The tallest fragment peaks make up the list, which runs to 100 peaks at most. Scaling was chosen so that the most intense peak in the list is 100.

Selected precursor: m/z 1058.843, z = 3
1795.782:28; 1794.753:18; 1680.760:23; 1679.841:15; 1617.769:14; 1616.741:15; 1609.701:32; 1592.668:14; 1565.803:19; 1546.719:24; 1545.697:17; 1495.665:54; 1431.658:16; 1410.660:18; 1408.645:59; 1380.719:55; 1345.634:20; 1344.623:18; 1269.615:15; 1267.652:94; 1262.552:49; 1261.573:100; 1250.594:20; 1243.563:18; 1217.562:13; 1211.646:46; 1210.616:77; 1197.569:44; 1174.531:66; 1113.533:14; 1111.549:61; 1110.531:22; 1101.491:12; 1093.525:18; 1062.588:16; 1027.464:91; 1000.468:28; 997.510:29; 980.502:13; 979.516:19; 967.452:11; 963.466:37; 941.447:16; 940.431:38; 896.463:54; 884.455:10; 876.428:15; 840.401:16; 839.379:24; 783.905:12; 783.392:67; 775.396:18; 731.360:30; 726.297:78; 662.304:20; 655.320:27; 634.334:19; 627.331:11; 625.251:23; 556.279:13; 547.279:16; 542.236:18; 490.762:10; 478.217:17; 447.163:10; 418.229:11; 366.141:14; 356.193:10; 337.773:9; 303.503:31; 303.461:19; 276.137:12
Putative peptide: FQEHLQLTNVGINANSFSFSTLTM[+15.9949]ESDK
Posterior probability: 99%
Modified residues: oxidation on M24; Formula: C138H212N36O48S; Calculated mass: 3173.4975 Da; Share of listed intensity explained: 73%; Cleavages seen: 22 of 27; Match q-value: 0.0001; Source protein: Clathrin heavy chain (Chc, P29742); Position in protein: 9-36; Organism: Drosophila melanogaster; Residues whose order the peaks leave open: F1-Q2, E3-H4, E25-K28
Fragment assignments: b2 276.137, internal GINA 356.193, y4 478.217, b4 542.236, b9-H2O++ 547.279, b9++ 556.279, y5 625.251, b11++ 634.334, b5 655.320, y6-CH4SO 662.304, y6 726.297, b6 783.392, y7 839.379, y8-CH4SO 876.428, b7 896.463, y8 940.431, y9-CH4SO 963.466, b8-H2O 979.516, b8-NH3 980.502, b8 997.510, y9 1027.464, b9-H2O 1093.525, y10-CH4SO 1110.531, b9 1111.549, y10 1174.531, y11-CH4SO 1197.569, b10 1210.616, y11-H2O 1243.563, b11-NH3 1250.594, y11 1261.573, b11 1267.652, b12 1380.719, y12 1408.645, y13-CH4SO 1431.658, y13 1495.665, b14 1565.803, y14-NH3 1592.668, y14 1609.701, y15-CH4SO 1616.741, b15 1679.841, y15 1680.760, y16 1794.753

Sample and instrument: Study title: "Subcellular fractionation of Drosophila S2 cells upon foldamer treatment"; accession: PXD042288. The sample analysed here came from Drosophila melanogaster. Experimental condition: material: cultured cells; medium: Schneider's Drosophila medium; time: 48 h. The enzyme used for digestion was trypsin. Spectra were recorded on Q Exactive HF using HCD fragmentation.